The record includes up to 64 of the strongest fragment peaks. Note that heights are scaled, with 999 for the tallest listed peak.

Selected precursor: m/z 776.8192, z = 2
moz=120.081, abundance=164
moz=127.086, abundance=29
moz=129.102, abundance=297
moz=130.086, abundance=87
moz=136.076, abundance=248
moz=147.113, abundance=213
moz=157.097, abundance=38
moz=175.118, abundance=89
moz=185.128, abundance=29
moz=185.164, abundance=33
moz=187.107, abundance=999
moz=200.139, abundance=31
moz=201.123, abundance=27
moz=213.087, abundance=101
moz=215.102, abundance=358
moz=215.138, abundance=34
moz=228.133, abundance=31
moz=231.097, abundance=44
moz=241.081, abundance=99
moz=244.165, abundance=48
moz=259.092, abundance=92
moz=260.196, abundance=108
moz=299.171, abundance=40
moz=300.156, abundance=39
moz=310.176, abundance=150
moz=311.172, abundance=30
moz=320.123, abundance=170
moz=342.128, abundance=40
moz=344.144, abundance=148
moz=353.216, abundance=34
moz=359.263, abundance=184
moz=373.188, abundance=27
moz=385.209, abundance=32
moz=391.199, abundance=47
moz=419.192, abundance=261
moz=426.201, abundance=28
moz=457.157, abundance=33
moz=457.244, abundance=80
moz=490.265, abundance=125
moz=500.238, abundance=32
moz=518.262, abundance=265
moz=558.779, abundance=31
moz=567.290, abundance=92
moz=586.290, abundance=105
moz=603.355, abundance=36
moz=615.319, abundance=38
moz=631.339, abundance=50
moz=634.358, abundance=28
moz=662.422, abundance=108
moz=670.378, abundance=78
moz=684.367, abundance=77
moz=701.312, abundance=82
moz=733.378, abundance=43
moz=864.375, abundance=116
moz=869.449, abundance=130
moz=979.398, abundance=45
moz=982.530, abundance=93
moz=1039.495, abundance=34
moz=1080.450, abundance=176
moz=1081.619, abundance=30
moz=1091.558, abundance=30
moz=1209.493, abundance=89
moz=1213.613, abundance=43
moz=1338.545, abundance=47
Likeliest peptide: DVEETDYDEFYK
Chance of being right: 0.99
Other possibilities: none
PTMs: none
Formula: C69H93N13O28
Calculated monoisotopic mass: 1551.6253 Da
Intensity explained: 57%
Bonds covered: 10 of 11
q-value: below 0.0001
Precursor neutral mass: 1551.624 Da
Peaks accounted for: {"187.107": "a2", "215.102": "b2", "129.102": "y1-H2O", "136.076": "Imm-Y", "147.113": "y1", "1080.450": "y8", "120.081": "Imm-F", "310.176": "y2", "344.144": "b3", "864.375": "y6", "586.290": "y4", "213.087": "internal ET-H2O", "241.081": "internal EE-H2O", "259.092": "internal EE", "1209.493": "y9", "130.086": "y1-NH3", "701.312": "y5", "457.244": "y3", "1338.545": "y10", "979.398": "y7", "231.097": "internal ET"}

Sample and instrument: Species of origin: Trichoplax sp. H2. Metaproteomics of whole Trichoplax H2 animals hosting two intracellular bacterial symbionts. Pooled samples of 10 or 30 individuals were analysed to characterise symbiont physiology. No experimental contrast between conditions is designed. Experimental condition: material: whole animals. Enzyme: trypsin. Fragmentation by HCD; spectra measured on Q Exactive.